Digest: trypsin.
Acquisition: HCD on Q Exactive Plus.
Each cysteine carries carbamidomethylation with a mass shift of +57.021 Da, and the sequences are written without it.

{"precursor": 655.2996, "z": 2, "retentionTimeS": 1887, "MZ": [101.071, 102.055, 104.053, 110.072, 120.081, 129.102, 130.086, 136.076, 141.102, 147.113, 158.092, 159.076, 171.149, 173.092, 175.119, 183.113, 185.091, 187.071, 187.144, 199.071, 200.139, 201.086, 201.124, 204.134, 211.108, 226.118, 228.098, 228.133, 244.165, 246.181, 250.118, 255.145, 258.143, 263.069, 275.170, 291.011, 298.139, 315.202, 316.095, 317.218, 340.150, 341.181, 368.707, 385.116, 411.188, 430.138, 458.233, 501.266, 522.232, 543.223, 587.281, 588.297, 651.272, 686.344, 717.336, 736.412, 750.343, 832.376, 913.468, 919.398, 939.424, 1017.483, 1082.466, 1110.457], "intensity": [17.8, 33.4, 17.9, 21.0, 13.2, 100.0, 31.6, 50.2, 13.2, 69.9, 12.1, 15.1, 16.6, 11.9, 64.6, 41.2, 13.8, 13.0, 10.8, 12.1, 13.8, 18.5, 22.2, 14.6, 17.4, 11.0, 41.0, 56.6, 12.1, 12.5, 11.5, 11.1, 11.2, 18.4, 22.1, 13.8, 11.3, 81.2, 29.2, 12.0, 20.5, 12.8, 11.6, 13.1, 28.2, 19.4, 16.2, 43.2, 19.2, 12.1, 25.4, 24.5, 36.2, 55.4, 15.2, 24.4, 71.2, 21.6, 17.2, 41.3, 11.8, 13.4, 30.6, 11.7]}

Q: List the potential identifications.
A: LNYSDESPEAGK (confidence 99%)

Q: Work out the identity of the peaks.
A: Imm-E = 102.06 | y1-H2O+ = 129.10 | y1-NH3+ = 130.09 | Imm-Y = 136.08 | y1+ = 147.11 | a2+ = 200.14 | y2+ = 204.13 | b2-NH3+ = 211.11 | b2+ = 228.13 | y3-NH3+ = 258.14 | y3+ = 275.17 | int PEA = 298.14 | y5+ = 501.27 | y6+ = 588.30 | y7+ = 717.34 | y8+ = 832.38 | y9+ = 919.40 | y10+ = 1082.47

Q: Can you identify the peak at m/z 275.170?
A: The peak at m/z 275.170 is the ion y3+, which here means the last 3 residues (AGK), charge 1+.

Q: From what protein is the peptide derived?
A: Sentrin-specific protease 6 (SENP6, Q9GZR1), residues 913 to 924.

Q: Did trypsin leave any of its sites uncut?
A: No missed sites.

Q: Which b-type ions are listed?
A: b2.